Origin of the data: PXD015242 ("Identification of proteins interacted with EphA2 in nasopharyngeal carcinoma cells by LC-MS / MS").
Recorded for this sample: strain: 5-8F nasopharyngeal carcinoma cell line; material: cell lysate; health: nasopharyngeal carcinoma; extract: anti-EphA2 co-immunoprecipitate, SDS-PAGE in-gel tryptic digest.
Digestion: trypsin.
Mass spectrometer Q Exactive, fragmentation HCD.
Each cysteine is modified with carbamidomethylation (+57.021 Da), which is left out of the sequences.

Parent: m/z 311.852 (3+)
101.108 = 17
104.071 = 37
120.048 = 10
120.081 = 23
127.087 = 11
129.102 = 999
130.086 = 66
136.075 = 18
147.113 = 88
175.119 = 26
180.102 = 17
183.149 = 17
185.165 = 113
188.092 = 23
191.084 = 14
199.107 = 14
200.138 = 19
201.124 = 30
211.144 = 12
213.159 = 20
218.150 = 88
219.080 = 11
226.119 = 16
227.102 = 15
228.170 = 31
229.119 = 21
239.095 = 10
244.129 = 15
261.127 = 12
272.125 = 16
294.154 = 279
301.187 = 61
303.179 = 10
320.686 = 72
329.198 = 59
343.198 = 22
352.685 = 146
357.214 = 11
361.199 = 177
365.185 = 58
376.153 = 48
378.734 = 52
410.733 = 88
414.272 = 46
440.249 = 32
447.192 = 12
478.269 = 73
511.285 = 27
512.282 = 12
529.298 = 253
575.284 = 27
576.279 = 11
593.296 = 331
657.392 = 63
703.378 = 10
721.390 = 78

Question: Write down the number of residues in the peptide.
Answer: Its length is 8 residues.

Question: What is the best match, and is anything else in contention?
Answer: IVKDIM(+15.99)AK 98%

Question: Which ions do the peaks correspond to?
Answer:
147.113: y(1)
218.150: y(2)
365.185: y(3)
478.269: y(4)
593.296: y(5)
721.390: y(6)
361.199: y(6)²⁺
410.733: y(7)²⁺
213.159: b(2)
129.102: y(1)-H2O
130.086: y(1)-NH3
200.138: y(2)-H2O
201.124: y(2)-NH3
301.187: y(3)-CH4SO
414.272: y(4)-CH4SO
529.298: y(5)-CH4SO
575.284: y(5)-H2O
657.392: y(6)-CH4SO
703.378: y(6)-H2O
329.198: y(6)-CH4SO²⁺
352.685: y(6)-NH3²⁺
378.734: y(7)-CH4SO²⁺
185.165: a(2)
343.198: int(VKD)
357.214: int(KDI)
376.153: int(DIM(+15.99))
447.192: int(DIM(+15.99)A)
101.108: imm(K)

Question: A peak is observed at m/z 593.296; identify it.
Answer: m/z 593.296 is assigned as y(5), that is, the last 5 residues (DIMAK), charge 1+.

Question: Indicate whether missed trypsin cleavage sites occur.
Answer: Missed after K3; count 1.

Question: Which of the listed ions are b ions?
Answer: b2.